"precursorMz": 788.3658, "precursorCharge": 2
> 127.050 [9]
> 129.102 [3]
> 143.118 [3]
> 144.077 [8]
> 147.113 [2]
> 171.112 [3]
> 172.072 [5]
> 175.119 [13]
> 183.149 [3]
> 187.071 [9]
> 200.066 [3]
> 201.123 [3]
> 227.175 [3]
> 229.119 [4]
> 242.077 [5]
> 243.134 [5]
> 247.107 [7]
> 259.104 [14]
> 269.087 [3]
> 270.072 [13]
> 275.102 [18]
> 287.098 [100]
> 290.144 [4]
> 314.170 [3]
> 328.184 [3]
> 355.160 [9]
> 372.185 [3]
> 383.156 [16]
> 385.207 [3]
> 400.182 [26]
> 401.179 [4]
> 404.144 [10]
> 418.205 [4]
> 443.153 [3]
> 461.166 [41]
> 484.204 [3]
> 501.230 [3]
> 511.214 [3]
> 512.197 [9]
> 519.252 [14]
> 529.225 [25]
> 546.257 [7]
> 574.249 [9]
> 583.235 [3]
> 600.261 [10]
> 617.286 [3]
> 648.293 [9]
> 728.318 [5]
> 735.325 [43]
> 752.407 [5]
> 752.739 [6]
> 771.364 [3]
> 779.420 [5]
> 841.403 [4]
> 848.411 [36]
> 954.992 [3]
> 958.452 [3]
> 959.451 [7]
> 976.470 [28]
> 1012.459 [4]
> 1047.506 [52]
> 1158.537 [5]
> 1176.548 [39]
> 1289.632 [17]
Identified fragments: 144.077 a1, 172.072 b1, 175.119 y1, 201.123 int. LS, 229.119 int. DL, 243.134 int. LE, 259.104 a2, 269.087 b2-18, 270.072 b2-17, 287.098 b2, 290.144 y2, 314.170 int. LEA, 372.185 a3, 383.156 b3-17, 400.182 b3, 401.179 y3-17, 418.205 y3, 501.230 a4, 511.214 b4-18, 512.197 b4-17, 519.252 y4, 529.225 b4, 583.235 b5-17, 600.261 b5, 648.293 y5, 728.318 b6, 735.325 y6, 841.403 b7, 848.411 y7, 958.452 y8-18, 959.451 y8-17, 976.470 y8, 1047.506 y9, 1158.537 b10, 1176.548 y10, 1289.632 y11
ID: (+57.02)-NDLEAQLSETQDR
How sure: leaning
Also possible: ND(+57.02)LEAQLSETQDR - doubtful
The doubt is over which residue is modified.

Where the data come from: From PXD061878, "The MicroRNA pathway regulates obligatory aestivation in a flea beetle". Organism(s): Psylliodes chrysocephalus. The sample: material: whole body, adult females (pool of 4). Peptides were generated by digestion with trypsin. Spectra from Q Exactive, fragmentation method HCD.